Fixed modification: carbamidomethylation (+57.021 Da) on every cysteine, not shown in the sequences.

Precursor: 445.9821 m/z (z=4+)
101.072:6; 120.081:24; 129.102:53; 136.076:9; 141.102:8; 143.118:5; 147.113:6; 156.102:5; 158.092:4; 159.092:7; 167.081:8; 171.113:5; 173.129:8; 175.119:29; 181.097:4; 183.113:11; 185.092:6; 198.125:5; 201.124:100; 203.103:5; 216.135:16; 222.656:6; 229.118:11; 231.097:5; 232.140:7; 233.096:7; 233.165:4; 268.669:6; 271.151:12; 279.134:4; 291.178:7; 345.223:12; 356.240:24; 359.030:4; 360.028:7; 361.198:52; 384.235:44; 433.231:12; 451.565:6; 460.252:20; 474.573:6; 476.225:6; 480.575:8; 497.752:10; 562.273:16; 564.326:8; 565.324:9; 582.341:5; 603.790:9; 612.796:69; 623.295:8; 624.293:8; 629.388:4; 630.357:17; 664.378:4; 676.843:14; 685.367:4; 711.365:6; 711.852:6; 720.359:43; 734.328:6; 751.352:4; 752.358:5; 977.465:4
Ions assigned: Imm-Y = 136.076, y(1)-NH3 = 158.092, y(1) = 175.119, internal-SK-H2O = 198.125, a(2) = 201.124, internal-TE-CO = 203.103, internal-SK = 216.135, y(3)^2 = 222.656, b(2) = 229.118, internal-TE = 231.097, y(6)^2 = 433.231, y(10)^3 = 451.565, y(11)^3 = 480.575, y(7)^2 = 497.752, y(8)^2 = 562.273, y(9)-H2O^2 = 603.790, y(9)^2 = 612.796, y(10)^2 = 676.843, y(5)-NH3 = 685.367, y(11)-NH3^2 = 711.852, y(11)^2 = 720.359, y(7)-NH3 = 977.465
Putative peptide: DLISKTEEYEELRR 99%
Modified residues: none
Monoisotopic mass: 1779.9003 Da
Precursor error: -0.6 ppm
Explained intensity: 46%
Source protein: Paramyosin (DPMN_112278, A0A9D4QQI0)
Location: 300-313
Precursor neutral mass: 1779.899 Da
Order not fixed by the main ion series: D1-L2, Y9-E11, L12-R13

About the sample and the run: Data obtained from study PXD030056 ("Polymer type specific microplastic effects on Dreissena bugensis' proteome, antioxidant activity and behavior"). Organism of origin: Dreissena rostriformis bugensis. The sample: material: digestive gland. Proteolysis was carried out with trypsin. Spectra from Q Exactive HF-X.